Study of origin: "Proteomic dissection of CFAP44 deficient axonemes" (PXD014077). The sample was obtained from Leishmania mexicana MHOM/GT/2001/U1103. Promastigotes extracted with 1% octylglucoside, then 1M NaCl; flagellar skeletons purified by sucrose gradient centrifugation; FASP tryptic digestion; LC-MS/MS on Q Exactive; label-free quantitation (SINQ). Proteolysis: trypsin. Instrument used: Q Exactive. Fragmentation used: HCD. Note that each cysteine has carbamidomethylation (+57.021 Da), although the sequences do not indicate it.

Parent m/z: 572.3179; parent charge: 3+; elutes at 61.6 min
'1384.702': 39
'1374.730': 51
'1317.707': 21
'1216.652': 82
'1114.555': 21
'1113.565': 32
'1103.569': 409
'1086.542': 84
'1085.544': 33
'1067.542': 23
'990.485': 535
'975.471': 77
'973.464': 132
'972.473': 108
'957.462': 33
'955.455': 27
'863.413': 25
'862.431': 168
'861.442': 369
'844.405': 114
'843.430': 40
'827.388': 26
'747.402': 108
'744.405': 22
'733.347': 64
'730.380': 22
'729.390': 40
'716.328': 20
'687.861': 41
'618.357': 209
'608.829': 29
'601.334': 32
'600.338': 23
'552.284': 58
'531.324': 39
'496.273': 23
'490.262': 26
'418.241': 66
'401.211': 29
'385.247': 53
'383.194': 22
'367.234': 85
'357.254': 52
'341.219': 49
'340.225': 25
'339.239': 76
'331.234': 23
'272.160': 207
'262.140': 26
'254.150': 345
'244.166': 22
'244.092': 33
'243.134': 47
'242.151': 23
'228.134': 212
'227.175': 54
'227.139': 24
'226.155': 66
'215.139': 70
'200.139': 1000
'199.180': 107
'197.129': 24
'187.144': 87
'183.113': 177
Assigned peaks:
* 262.140 = y2 +DK
* 418.241 = y3 +R
* 531.324 = y4 +L
* 618.357 = y5 +S
* 747.402 = y6 +E
* 861.442 = y7 +N
* 990.485 = y8 +E
* 1103.569 = y9 +L
* 552.284 = y9(2+)
* 1216.652 = y10 +L
* 608.829 = y10(2+)
* 1317.707 = y11 +T
* 1374.730 = y12 +G
* 687.861 = y12(2+)
* 744.405 = y13(2+) +I
* 228.134 = b2 +NI
* 341.219 = b3 +I
* 401.211 = y3-17
* 601.334 = y5-17
* 729.390 = y6-18
* 730.380 = y6-17
* 843.430 = y7-18
* 844.405 = y7-17
* 972.473 = y8-18
* 973.464 = y8-17
* 1086.542 = y9-17
* 200.139 = a2
* 187.144 = int. TL-28
* 197.129 = int. TL-18
* 199.180 = int. II-28
* 215.139 = int. TL
* 227.175 = int. II
* 243.134 = int. LE
* 244.092 = int. EN
* 254.150 = int. IGT-18
* 272.160 = int. IGT
* 385.247 = int. IIGT
Matches:
  NIIGTLLENESLRDK, confident, 99%
Molecular formula: C73H127N21O26
Calculated mass: 1713.9261 Da
Intensity explained: 80%
Cleavages seen: 12 of 14
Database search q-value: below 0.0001
Observed mass: 1713.932 Da